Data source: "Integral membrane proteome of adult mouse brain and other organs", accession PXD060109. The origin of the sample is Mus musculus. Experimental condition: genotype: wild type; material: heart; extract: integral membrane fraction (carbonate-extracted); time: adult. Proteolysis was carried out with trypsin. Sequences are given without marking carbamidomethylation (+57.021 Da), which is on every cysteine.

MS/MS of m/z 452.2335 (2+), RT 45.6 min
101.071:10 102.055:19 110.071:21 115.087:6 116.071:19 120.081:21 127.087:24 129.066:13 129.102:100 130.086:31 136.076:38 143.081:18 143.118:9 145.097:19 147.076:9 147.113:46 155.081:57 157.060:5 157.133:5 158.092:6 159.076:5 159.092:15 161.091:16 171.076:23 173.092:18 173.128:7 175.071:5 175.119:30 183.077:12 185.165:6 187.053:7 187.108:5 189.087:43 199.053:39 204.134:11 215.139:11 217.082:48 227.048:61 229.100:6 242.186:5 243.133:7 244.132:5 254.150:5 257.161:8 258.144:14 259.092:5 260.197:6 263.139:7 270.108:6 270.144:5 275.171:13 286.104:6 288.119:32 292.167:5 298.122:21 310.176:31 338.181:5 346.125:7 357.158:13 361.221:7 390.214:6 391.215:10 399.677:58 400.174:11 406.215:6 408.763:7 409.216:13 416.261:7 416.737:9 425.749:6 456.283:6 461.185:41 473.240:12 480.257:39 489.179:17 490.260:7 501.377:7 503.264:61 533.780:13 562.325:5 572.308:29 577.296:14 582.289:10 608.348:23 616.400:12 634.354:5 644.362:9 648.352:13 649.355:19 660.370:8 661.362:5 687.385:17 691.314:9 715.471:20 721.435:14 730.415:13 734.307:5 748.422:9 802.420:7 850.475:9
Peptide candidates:
- TDALPMQK (confidence 99%)
Modifications: none
Bonds covered: 7 of 7
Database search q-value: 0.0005
Neutral mass: 902.452 Da
Stretches of unproven order: none
Fragment annotation: 129.10 -> y1-H2O | 503.26 -> y4 | 217.08 -> b2 | 147.11 -> y1 | 189.09 -> a2 | 288.12 -> b3 | 130.09 -> y1-NH3 | 687.39 -> y6 | 258.14 -> y2-NH3 | 275.17 -> y2 | 101.07 -> imm Q | 257.16 -> y2-H2O | 802.42 -> y7 | 406.22 -> y3 | 270.11 -> b3-H2O
Probable co-eluting peptide: EASSEELKAAYR [z=3] - 175.12 -> y1 | 338.18 -> y2 | 480.26 -> y4 | 608.35 -> y5 | 721.44 -> y6 | 850.48 -> y7